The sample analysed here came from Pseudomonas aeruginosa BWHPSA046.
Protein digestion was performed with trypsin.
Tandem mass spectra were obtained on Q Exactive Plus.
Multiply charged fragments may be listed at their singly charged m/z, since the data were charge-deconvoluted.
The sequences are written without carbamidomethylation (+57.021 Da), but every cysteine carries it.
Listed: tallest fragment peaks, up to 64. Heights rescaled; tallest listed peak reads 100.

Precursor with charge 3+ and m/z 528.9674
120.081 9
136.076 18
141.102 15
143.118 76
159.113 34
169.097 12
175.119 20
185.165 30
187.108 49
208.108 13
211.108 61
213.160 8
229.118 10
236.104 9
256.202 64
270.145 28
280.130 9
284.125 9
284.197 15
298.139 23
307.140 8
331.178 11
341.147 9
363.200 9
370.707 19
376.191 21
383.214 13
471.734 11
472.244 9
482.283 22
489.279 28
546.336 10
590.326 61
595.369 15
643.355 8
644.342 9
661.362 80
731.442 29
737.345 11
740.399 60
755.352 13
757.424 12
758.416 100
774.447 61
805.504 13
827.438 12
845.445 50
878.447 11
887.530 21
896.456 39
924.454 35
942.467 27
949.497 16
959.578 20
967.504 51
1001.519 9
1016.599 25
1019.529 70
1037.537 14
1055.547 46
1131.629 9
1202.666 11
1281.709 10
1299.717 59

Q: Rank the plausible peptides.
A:
* SVVPADGPGPLLVAHR (confidence 99%)

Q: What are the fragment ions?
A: 175.119: y1; 383.214: y3; 482.283: y4; 595.369: y5; 805.504: y7; 959.578: y9; 1016.599: y10; 1131.629: y11; 1299.717: y13; 187.108: b2; 1281.709: y13-H2O; 169.097: b2-H2O; 159.113: a2

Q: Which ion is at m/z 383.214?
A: m/z 383.214 is identified as y3, representing the last 3 residues (AHR), charge 1+.

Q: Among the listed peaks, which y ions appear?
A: y1, y3, y4, y5, y7, y9, y10, y11 and y13.

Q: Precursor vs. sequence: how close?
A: The calculated value is m/z 528.9667, and the resulting error is +1.3 ppm.